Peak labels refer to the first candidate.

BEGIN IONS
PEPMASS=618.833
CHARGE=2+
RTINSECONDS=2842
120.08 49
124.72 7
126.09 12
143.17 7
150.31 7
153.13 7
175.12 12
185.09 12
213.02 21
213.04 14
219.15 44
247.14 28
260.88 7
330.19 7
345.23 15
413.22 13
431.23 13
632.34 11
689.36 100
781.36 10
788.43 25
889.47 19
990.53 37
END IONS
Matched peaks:
175.12 y1 +R
345.23 y2 +K[Acetyl]
632.34 y5 +SAE
689.36 y6 +G
788.43 y7 +V
889.47 y8 +T
990.53 y9 +T
247.14 b2 +VF
330.19 b3-H2O
431.23 b4-H2O
219.15 a2
120.08 immonium F
126.09 immonium K(ac)-NH3
Suggested sequence: VFTTVGSAEK[Acetyl]R (almost certain)
Modifications: acetylation on K10 | Bond coverage: 7 of 10 | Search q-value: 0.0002 | Precursor neutral mass: 1235.651 Da

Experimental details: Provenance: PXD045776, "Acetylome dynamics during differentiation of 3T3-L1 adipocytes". Organism of origin: Mus musculus. The sample: strain: 3T3-L1; material: differentiating adipocyte cells; extract: acetyl-lysine peptide immunoaffinity enrichment. The peptides result from digestion with trypsin. Tandem mass spectra were obtained on Q Exactive HF.